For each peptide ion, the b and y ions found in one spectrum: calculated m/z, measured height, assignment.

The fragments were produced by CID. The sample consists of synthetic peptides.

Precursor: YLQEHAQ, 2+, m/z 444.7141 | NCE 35
742.352,70 b6
725.358,80 y6
671.315,50 b5
612.274,999 y5
534.256,30 b4
484.215,200 y4
405.213,110 b3
371.680,10 b6(2+)
363.182,20 y6(2+)
355.172,60 y3
336.161,10 b5(2+)
306.640,60 y5(2+)
277.155,350 b2
218.114,30 y2
147.076,40 y1

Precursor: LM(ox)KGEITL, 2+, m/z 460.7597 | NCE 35
807.428,150 y7
789.417,460 b7
688.370,809 b6
660.393,440 y6
575.286,180 b5
532.298,30 y5
446.243,40 b4
404.218,100 y7(2+)
395.212,999 b7(2+)
389.222,40 b3
346.234,80 y3
344.689,30 b6(2+)
330.700,50 y6(2+)
261.127,150 b2
233.150,589 y2
132.102,40 y1

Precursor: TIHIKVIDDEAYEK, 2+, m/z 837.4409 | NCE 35
1527.769,99 b13
1459.743,55 y12
1398.726,132 b12
1322.684,329 y11
1235.663,121 b11
1209.600,845 y10
1164.626,176 b10
1081.505,779 y9
1035.583,296 b9
982.436,494 y8
920.556,714 b8
869.352,285 y7
805.529,252 b7
786.917,55 y13(2+)
764.388,198 b13(2+)
754.325,999 y6
730.375,900 y12(2+)
699.867,55 b12(2+)
692.445,263 b6
661.846,11 y11(2+)
639.298,340 y5
618.335,33 b11(2+)
605.304,44 y10(2+)
593.377,176 b5
582.817,55 b10(2+)
541.256,77 y9(2+)
518.295,66 b9(2+)
510.256,154 y4
491.722,22 y8(2+)
465.282,384 b4
460.782,88 b8(2+)
439.219,132 y3
435.180,55 y7(2+)
403.268,22 b7(2+)
352.198,505 b3
276.155,55 y2

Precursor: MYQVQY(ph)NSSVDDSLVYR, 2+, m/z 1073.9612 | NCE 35
1972.803,80 b16
1809.740,190 b15
1724.753,220 y14
1710.672,90 b14
1625.684,150 y13
1597.588,40 b13
1510.556,100 b12
1497.626,509 y12
1395.529,90 b11
1280.502,240 b10
1254.596,470 y11
1181.433,80 b9
1140.553,390 y10
1094.401,100 b8
1053.521,390 y9
1008.441,200 y16(2+)
1007.369,210 b7
966.489,300 y8
926.909,140 y15(2+)
893.326,260 b6
867.421,999 y7
862.880,80 y14(2+)
813.346,60 y13(2+)
752.394,220 y6
650.297,90 b5
637.367,290 y5
550.335,90 y4
522.238,160 b4
437.251,240 y3
423.170,210 b3
338.182,220 y2

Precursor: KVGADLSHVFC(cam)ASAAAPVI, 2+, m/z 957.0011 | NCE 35
1585.779,519 b16
1514.742,114 b15
1443.705,63 b14
1442.746,25 y14
1372.668,25 b13
1329.662,126 y13
1285.636,63 b12
1242.630,25 y12
1214.599,38 b11
1105.571,13 y11
1054.568,76 b10
1006.503,38 y10
907.500,126 b9
892.954,51 y18(2+)
891.454,999 b18(2+)
859.434,38 y9
843.419,89 y17(2+)
841.920,645 b17(2+)
814.909,38 y16(2+)
808.431,89 b8
793.393,936 b16(2+)
779.390,76 y15(2+)
757.875,215 b15(2+)
722.356,38 b14(2+)
699.404,25 y8
671.372,38 b7
643.322,25 b12(2+)
628.366,25 y7
621.819,13 y12(2+)
584.340,25 b6
471.256,38 b5
454.253,51 b9(2+)
399.260,51 y4
328.223,139 y3

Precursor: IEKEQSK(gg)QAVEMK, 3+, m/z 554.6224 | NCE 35
957.500,20 b7
947.498,10 y7
774.888,869 y12(2+)
758.377,90 b12(2+)
715.362,90 b6
710.367,999 y11(2+)
705.360,220 y6
692.857,310 b11(2+)
646.319,70 y10(2+)
628.330,230 b5
581.798,10 y9(2+)
578.801,140 b9(2+)
577.301,250 y5
543.283,220 b8(2+)
517.769,150 y8(2+)
506.264,210 y4
500.271,80 b4
479.254,100 b7(2+)
474.253,150 y7(2+)
407.196,90 y3
371.229,40 b3
353.184,20 y6(2+)
278.153,280 y2
243.134,150 b2

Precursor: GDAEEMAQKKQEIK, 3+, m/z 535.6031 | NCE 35
832.314,10 b8
774.390,20 y13(2+)
729.848,30 b13(2+)
716.877,999 y12(2+)
704.256,30 b7
681.358,559 y11(2+)
673.306,30 b12(2+)
645.393,50 y5
633.218,20 b6
616.837,749 y10(2+)
608.785,160 b11(2+)
552.316,270 y9(2+)
544.756,20 b10(2+)
517.298,180 y4
502.178,30 b5
486.795,160 y8(2+)
480.708,20 b9(2+)
451.277,30 y7(2+)
387.248,50 y6(2+)
373.135,30 b4
244.093,60 b3
173.056,60 b2

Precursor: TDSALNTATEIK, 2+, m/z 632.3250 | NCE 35
1117.537,210 b11
1047.568,490 y10
1004.453,120 b10
960.536,220 y9
889.499,559 y8
875.411,60 b9
776.415,999 y7
774.363,120 b8
703.326,60 b7
662.372,280 y6
602.278,100 b6
581.801,20 y11(2+)
561.324,210 y5
524.288,220 y10(2+)
490.287,290 y4
488.235,290 b5
445.253,20 y8(2+)
389.239,80 y3
375.151,90 b4
304.114,70 b3
260.197,100 y2
217.082,120 b2

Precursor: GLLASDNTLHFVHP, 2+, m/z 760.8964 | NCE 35
1405.722,20 b13
1268.663,220 b12
1237.596,40 y11
1169.595,30 b11
1166.559,80 y10
1079.527,40 y9
1022.527,120 b10
964.500,60 y8
885.468,20 b9
850.457,30 y7
749.409,20 y6
732.386,60 y13(2+)
703.365,999 b13(2+)
675.844,90 y12(2+)
671.336,10 b7
636.325,90 y5
634.835,10 b12(2+)
619.302,70 y11(2+)
585.301,20 b11(2+)
583.783,30 y10(2+)
557.293,20 b6
499.266,70 y4
355.234,10 b4
284.197,20 b3
253.130,20 y2